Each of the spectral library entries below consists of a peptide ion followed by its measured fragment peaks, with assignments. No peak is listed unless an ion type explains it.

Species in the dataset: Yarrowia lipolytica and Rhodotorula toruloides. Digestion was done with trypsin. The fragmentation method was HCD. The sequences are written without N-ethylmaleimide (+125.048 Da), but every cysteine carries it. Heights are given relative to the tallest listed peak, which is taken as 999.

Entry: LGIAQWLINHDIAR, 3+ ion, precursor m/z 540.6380
143.117 92 a2
157.132 58 internal IA-CO
159.090 52 imm. W
171.112 122 b2
175.118 54 y1
185.127 70 internal IA
200.102 121 internal AQ
284.195 88 b3
359.239 87 y3
363.187 66 y6++
386.179 68 internal AQW
419.728 81 y7++
474.266 58 y4
476.272 112 y8++
483.936 63 y12+++
499.267 63 internal IAQW
560.798 84 y9-NH3++
569.311 479 y9++
611.326 74 y5
624.335 235 y10-H2O++
624.827 261 y10-NH3++
633.339 212 y10++
660.346 78 y11-NH3++
668.858 999 y11++
745.401 93 y13-NH3++
753.907 907 y13++
838.450 258 y7
951.535 232 y8
1137.610 213 y9
Certainty: 0.99

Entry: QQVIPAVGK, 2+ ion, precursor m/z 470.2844
129.102 60 y1-H2O
130.086 27 y1-NH3
147.113 64 y1
169.097 59 internal PA
186.124 35 y2-H2O
204.135 169 y2
239.114 77 b2-H2O
240.098 210 b2-NH3
257.125 50 b2
268.166 65 internal PAV
303.204 118 y3
325.188 31 internal PAVG
338.184 59 b3-H2O
339.168 377 b3-NH3
374.241 40 y4
451.269 116 b4-H2O
461.282 999 prec-H2O++
584.379 198 y6
619.360 108 b6-H2O
683.449 228 y7
718.429 64 b7-H2O
775.449 32 b8-H2O
Certainty: 0.99

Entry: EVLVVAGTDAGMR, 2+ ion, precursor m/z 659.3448
185.163 114 internal VL-CO
201.123 207 a2
213.159 101 internal VL
229.117 330 b2
312.226 56 internal VLV
324.190 177 b3-H2O
342.201 362 b3
423.260 106 b4-H2O
434.219 151 y4
441.270 241 b4
540.339 65 b5
707.313 595 y7
778.350 822 y8
877.417 999 y9
976.489 406 y10
1089.567 196 y11
Certainty: 0.99